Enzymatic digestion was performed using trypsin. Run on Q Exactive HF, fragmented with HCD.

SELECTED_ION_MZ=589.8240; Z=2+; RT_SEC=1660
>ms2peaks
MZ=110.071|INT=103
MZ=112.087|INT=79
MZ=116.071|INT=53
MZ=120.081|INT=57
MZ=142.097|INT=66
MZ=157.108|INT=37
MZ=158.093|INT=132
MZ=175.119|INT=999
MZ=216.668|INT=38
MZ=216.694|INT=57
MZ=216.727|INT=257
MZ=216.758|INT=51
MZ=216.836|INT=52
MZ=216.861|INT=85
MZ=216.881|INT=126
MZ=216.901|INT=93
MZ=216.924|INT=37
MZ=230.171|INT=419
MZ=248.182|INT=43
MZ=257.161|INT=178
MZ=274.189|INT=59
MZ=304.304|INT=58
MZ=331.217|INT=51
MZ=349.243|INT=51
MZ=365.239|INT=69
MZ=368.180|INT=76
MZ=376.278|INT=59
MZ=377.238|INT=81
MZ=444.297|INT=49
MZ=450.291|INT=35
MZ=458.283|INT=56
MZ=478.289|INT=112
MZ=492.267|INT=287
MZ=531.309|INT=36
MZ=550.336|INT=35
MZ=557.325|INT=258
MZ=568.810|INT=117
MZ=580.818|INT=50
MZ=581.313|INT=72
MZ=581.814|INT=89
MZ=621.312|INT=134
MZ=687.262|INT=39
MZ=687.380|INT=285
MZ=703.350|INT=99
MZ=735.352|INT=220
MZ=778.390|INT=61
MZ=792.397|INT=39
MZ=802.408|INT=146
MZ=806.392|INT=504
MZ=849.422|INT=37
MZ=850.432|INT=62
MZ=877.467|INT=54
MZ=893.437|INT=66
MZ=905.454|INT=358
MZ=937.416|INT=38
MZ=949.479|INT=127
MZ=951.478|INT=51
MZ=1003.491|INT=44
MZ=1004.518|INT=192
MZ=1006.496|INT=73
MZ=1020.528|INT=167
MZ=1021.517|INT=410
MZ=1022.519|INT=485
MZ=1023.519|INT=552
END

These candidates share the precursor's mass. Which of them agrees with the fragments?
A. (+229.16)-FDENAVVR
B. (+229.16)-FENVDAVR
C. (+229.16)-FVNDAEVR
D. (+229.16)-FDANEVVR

Option: A; peptide: (+229.16)-FDENAVVR. b and y ions matched: 12 for A, 6 for B, 7 for C and 9 for D.

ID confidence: 0.99
Fragment annotation: R-NH3 immonium (112.087), F immonium (120.081), y1-H2O (157.108), y1-NH3 (158.093), y1 (175.119), cleaved tag (230.171), y2-NH3 (257.161), y2 (274.189), a1 (349.243), b1 (377.238), y4 (444.297), b2 (492.267), precursor-H2O^2+ (580.818), precursor-NH3^2+ (581.313), precursor-NH3^2+ isotope (581.814), b3 (621.312), y6 (687.380), b4 (735.352), a5 (778.390), y7 (802.408), b5 (806.392), a6 (877.467), b6 (905.454), b7 (1004.518)